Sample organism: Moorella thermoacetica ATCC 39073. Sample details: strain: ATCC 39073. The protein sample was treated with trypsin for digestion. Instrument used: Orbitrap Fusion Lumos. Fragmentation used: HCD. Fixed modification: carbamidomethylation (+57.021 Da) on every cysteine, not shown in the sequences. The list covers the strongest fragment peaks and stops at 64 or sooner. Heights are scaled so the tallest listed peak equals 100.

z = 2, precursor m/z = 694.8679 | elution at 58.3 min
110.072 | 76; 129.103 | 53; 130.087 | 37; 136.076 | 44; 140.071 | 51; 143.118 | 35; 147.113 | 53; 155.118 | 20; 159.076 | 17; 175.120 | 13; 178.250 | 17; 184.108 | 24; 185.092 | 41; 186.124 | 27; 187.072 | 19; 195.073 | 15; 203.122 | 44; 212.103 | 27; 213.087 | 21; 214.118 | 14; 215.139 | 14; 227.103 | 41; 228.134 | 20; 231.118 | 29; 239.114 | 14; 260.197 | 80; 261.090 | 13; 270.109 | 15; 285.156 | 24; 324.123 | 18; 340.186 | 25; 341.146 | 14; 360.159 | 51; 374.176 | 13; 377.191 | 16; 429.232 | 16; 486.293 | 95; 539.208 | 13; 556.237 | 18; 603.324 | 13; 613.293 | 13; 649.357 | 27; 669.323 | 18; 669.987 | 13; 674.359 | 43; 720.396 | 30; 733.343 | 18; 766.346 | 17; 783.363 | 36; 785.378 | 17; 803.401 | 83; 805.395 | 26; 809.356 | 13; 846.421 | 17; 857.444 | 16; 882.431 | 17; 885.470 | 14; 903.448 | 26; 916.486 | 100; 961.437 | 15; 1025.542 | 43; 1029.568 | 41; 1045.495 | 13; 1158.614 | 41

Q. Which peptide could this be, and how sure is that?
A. VMEIIEANVNTR - near certain, 99%

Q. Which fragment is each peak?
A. 916.486 y8, 803.401 y7, 360.159 b3, 203.122 a2, 674.359 y6, 1029.568 y9, 1158.614 y10, 231.118 b2, 285.156 int ANV, 882.431 b8-18, 175.120 y1, 374.176 int MEI, 603.324 y5
Another precursor seems to contribute: QTEGTGINVYTHGEM[Oxidation]LPAHAYPELK/4 at m/z 693.84, with 147.113 y1, 260.197 y2, 486.293 y4, 649.357 y5, 720.396 y6, 1025.542 y9